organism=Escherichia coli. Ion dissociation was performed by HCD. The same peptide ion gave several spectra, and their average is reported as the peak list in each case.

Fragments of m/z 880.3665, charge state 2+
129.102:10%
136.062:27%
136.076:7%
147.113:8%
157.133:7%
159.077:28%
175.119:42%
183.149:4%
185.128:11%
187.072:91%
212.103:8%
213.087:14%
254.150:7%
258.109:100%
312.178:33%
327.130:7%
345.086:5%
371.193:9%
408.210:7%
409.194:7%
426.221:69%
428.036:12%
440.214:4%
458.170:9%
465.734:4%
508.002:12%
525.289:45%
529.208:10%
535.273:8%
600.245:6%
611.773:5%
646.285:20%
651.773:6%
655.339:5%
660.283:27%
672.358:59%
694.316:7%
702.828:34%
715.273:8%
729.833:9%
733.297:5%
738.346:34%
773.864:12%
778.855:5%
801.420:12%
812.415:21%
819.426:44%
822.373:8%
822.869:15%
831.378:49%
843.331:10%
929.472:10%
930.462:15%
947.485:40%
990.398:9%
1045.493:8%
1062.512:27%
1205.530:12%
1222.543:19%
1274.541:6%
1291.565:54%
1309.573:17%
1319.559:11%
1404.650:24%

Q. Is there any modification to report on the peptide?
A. Yes, modified as follows: phosphorylation on S5 and carbamidomethylation on C6.

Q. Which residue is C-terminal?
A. R = arginine.

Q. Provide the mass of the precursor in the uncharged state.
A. The m/z less the proton mass (1.00728), all multiplied by 2, is 1758.718 Da.

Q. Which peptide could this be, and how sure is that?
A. DAALS(+79.97)C(+57.02)DQFFVNHR
Reliability: 99%
Not ruled out: none found

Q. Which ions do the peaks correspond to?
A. 157.133: internal AL-CO; 159.077: a2; 175.119: y1; 185.128: internal AL; 187.072: b2; 258.109: b3; 312.178: y2; 371.193: b4; 408.210: y3-H2O; 409.194: y3-NH3; 426.221: y3; 440.214: b5-H3PO4; 465.734: y7-NH3^2; 525.289: y4; 600.245: b6-H3PO4; 611.773: y9^2; 646.285: y10-H3PO4^2; 672.358: y5; 702.828: y11-H3PO4^2; 715.273: b7-H3PO4; 738.346: y12-H3PO4^2; 773.864: y13-H3PO4^2; 819.426: y6; 831.378: precursor-H3PO4^2; 843.331: b8-H3PO4; 930.462: y7-NH3; 947.485: y7; 990.398: b9-H3PO4; 1045.493: y8-NH3; 1062.512: y8; 1222.543: y9; 1291.565: y10-H3PO4; 1404.650: y11-H3PO4

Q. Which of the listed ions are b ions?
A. b2, b3 and b4.

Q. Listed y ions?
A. y1, y2, y3, y4, y5, y6, y7, y8 and y9.

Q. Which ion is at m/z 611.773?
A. At m/z 611.773 the ion is y9^2, which denotes the last 9 residues (CDQFFVNHR), charge 2+.

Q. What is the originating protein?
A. Small ribosomal subunit protein uS2 (rpsB, P0A7V0), residues 82 to 95.